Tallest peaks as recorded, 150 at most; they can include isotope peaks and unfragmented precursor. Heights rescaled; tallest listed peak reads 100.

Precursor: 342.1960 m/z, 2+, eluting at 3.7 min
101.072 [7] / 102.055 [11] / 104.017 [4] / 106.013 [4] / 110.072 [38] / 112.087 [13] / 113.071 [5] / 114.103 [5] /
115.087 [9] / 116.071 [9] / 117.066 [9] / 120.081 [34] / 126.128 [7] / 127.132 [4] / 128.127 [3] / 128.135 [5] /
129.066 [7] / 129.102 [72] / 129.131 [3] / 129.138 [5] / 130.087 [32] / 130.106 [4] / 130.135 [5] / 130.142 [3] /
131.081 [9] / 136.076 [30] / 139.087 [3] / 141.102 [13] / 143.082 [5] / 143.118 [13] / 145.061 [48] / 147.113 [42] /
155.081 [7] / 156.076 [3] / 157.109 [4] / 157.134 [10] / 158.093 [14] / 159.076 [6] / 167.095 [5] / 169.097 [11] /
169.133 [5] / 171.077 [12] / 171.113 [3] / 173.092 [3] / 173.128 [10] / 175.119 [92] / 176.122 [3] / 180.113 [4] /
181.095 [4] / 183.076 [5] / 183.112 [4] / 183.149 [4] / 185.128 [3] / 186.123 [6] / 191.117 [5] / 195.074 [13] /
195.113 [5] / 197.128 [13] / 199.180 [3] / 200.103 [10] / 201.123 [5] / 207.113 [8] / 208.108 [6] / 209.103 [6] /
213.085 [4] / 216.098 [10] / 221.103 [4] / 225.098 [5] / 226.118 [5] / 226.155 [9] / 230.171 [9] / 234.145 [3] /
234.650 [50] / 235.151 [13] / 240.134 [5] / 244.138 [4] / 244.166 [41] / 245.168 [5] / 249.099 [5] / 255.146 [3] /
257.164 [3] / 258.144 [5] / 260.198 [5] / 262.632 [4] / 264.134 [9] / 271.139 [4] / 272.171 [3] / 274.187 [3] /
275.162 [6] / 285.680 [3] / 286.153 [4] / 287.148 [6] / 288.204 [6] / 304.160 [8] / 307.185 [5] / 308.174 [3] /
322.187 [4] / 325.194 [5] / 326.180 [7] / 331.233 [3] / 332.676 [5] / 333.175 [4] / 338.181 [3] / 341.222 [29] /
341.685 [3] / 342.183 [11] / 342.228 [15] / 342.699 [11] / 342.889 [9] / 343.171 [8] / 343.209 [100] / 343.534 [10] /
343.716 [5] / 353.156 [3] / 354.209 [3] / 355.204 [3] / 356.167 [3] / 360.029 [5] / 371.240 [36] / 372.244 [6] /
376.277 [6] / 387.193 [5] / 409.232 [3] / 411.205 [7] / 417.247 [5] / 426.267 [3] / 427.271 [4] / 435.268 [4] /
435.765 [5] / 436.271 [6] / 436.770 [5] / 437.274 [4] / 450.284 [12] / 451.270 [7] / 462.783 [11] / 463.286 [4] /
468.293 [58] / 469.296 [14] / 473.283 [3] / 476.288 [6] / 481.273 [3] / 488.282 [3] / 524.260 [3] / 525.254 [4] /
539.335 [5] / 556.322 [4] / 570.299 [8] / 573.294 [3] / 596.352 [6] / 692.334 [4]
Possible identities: {"SGAPPVR": "95%"}
Modifications: none; Chemical formula: C29H50N10O9; Theoretical neutral mass: 682.3762 Da; Protein's organism: Homo sapiens; Observed mass: 682.377 Da; Order taken from the database: none
Fragment annotation:
* 175.12 = y1
* 274.19 = y2
* 371.24 = y3
* 468.29 = y4
* 234.65 = y4²⁺
* 539.34 = y5
* 596.35 = y6
* 145.06 = b2
* 216.10 = b3
* 157.11 = y1-H2O
* 158.09 = y1-NH3
* 257.16 = y2-NH3
* 450.28 = y4-H2O
* 451.27 = y4-NH3
* 117.07 = a2
* 226.12 = internal GAP
* 112.09 = R-NH3 immonium
* 176.12 = y1 iso1
* 235.15 = y4²⁺ iso1
* 372.24 = y3 iso1
* 469.30 = y4 iso1

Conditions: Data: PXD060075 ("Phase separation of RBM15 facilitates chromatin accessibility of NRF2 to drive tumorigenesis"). Species sampled: Homo sapiens. Cell lysates immunoprecipitated with indicated antibodies, separated by SDS-PAGE, Coomassie stained, in-gel digested, analysed by nano-HPLC MS/MS on a Q Exactive. Sample details: extract: immunoprecipitate, in-gel digest. Digested with trypsin. Tandem mass spectra were obtained on Q Exactive by means of HCD fragmentation.